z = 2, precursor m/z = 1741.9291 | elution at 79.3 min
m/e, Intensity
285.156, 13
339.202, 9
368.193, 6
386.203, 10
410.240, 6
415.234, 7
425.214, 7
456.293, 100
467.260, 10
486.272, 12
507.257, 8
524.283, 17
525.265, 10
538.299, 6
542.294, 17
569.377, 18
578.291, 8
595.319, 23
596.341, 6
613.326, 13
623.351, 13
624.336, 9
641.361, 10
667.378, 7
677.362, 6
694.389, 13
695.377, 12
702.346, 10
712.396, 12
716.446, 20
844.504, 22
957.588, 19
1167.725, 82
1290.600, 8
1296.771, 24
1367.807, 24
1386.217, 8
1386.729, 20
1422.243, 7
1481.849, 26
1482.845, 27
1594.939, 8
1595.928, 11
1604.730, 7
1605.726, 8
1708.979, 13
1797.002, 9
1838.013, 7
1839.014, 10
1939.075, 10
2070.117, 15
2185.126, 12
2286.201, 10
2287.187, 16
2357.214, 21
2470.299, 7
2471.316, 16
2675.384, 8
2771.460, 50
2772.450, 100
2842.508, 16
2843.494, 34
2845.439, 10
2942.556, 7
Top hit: GVTVNAVAPGFIATDMTENLNAEPILQFIPLAR
Estimated confidence: 0.99
Error: +4.5 ppm; Cleavages seen: 21 of 32; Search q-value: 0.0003; Taxon: Synechocystis sp.; Order not fixed by the main ion series: G1-A6, P9-F11, P24-I25, P30-R33
Peak assignments: y25 isotope at 2772.450, y4 at 456.293, y10 at 1167.725, y25 at 2771.460, y26 isotope at 2843.494, y13 isotope at 1482.845, y13 at 1481.849, y12 at 1367.807, y11 at 1296.771, y7 at 844.504, y21 at 2357.214, y25++ isotope at 1386.729, y6 at 716.446, y8 at 957.588, y5 at 569.377, b6 at 542.294, b6-H2O at 524.283, y26 at 2842.508, y20 isotope at 2287.187, y22 isotope at 2471.316, y18 at 2070.117, b8-H2O at 694.389, b7-H2O at 623.351, int VNA at 285.156, y15 at 1708.979, b8 at 712.396, y19 at 2185.126, b8-NH3 at 695.377, int QFIP at 486.272, y16 isotope at 1839.014, b6-NH3 at 525.265, y17 at 1939.075, y20 at 2286.201, b7 at 641.361, int TVNA at 386.203, b7-NH3 at 624.336, b4-H2O at 339.202, y14 at 1594.939, y25++ at 1386.217, y22 at 2470.299, int PGFI at 415.234, y16 at 1838.013

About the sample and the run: Derived from Synechocystis sp. PCC 6803 substr. GT-I. Sample conditions: strain: PCC 6803 substrain GT-I; material: cells; medium: BG-11; setting: turbidostat photobioreactor, artificial day-night light regime, 7% CO2. Digestion was done with trypsin. The measurements used Q Exactive HF as the mass spectrometer and HCD for fragmentation.